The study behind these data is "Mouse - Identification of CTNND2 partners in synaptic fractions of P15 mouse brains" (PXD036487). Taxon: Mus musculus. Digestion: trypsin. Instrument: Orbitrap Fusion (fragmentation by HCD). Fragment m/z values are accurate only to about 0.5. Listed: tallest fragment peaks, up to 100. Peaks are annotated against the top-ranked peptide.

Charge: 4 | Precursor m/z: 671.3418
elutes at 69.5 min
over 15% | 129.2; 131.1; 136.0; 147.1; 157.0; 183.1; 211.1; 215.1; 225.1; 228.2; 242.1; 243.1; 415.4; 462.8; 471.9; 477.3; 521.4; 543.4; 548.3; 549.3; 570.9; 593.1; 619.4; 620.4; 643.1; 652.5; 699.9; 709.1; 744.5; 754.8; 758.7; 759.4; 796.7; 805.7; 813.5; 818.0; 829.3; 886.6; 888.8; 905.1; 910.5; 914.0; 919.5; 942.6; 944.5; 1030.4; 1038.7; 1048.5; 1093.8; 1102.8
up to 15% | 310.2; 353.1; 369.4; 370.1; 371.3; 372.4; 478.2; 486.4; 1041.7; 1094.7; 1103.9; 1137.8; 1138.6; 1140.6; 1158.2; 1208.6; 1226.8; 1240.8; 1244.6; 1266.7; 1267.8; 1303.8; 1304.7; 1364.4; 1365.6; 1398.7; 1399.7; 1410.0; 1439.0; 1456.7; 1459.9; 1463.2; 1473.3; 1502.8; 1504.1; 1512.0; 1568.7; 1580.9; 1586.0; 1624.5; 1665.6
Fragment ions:
942.6	y8
471.9	y8^2
1041.7	y9
521.4	y9^2
1140.6	y10
570.9	y10^2
1303.8	y11
652.5	y11^2
709.1	y12^2
744.5	y13^2
818.0	y14^2
919.5	b8
1048.5	b9
1266.7	b11
157.0	y1-H2O
543.4	y4-NH3
1398.7	y12-H2O
699.9	y12-H2O^2
1138.6	y20-H2O^2
372.4	b3-NH3
136.0	immonium Y
1267.8	b11 M+1
Peptide call: FKIENSAEEFALYVVHTSGEKQR
Estimated confidence: high
Precursor mass error: -2.5 ppm; Cleavages seen: 8 of 22; Protein match: Ras association domain-containing protein 2 (Rassf2, Q8BMS9); Taxon: Mus musculus; Observed mass: 2681.338 Da